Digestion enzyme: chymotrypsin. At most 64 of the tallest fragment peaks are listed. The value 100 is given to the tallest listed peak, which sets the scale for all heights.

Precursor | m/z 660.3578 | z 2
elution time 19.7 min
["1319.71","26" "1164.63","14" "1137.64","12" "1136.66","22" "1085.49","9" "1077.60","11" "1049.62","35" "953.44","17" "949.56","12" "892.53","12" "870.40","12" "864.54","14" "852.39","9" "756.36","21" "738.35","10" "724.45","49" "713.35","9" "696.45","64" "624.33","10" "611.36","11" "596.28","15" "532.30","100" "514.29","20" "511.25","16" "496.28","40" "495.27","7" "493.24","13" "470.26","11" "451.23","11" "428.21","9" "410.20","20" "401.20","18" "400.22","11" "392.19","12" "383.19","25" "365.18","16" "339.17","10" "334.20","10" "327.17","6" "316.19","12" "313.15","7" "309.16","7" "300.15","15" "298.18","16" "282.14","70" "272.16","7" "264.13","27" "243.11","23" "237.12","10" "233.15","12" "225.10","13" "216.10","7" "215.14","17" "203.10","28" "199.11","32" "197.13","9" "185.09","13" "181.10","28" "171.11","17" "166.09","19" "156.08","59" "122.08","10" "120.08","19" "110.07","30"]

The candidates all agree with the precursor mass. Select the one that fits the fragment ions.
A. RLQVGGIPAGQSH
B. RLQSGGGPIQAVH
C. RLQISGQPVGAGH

Best fit: A

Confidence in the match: probable
Labelled peaks:
- 156.08: y1
- 243.11: y2
- 596.28: y6
- 611.36: b6
- 724.45: b7
- 892.53: b9
- 949.56: b10
- 1077.60: b11
- 1164.63: b12
- 225.10: y2-H2O
- 696.45: a7
- 864.54: a9
- 1049.62: a11
- 1136.66: a12
- 1319.71: p
- 110.07: H immonium